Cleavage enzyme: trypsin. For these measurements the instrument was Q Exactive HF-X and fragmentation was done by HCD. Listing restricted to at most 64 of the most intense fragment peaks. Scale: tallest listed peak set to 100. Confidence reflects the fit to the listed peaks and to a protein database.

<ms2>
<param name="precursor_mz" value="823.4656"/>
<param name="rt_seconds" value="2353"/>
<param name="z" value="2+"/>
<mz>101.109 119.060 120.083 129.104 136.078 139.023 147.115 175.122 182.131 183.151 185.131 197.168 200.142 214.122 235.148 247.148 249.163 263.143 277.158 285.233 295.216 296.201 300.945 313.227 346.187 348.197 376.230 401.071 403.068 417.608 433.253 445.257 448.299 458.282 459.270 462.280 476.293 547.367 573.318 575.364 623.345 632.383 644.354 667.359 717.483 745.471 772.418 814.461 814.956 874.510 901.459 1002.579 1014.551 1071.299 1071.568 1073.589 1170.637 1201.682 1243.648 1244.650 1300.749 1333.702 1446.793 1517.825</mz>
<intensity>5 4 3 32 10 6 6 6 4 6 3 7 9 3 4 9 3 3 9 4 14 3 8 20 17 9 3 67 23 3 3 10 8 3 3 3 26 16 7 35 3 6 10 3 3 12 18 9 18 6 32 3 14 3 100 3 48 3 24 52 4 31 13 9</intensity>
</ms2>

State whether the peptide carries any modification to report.
The answer is no.

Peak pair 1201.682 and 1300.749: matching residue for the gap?
The spacing of 99.067 matches valine (V), whose residue mass is 99.068.

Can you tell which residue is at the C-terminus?
It is arginine (R).

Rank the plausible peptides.
KALYVGIEQAQVGNR - 0.99

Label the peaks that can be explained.
1071.568: y10
1170.637: y11
575.364: b5
901.459: y8
1333.702: y12
476.293: b4
313.227: b3
772.418: y7
814.956: precursor-NH3^2
346.187: y3
547.367: a5
1014.551: y9
295.216: b3-H2O
1446.793: y13
745.471: b7
644.354: y6
136.078: immonium Y
445.257: y4
200.142: b2
1517.825: y14
348.197: int. ALY
277.158: int. LY
814.461: precursor-H2O^2
448.299: a4
573.318: y5
874.510: b8
632.383: b6
175.122: y1
101.109: a1
1300.749: b12
182.131: b2-H2O
235.148: int. YV-CO
285.233: a3
249.163: int. LY-CO
296.201: b3-NH3
1201.682: b11
376.230: int. LYV
263.143: int. YV
185.131: int. AL
667.359: y12^2
1002.579: b9
458.282: b4-H2O
433.253: int. LYVG
459.270: b4-NH3

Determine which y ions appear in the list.
y1, y3, y4, y5, y6, y7, y8, y9, y10, y11, y12, y13 and y14.

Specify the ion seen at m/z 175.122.
The peak at m/z 175.122 comes from y1, that is, the last residue (R), charge 1+.

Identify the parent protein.
Methionine aminopeptidase (map, A0AAW8R774, Carnobacterium divergens), residues 128 to 142.

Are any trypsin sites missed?
1, located after K1.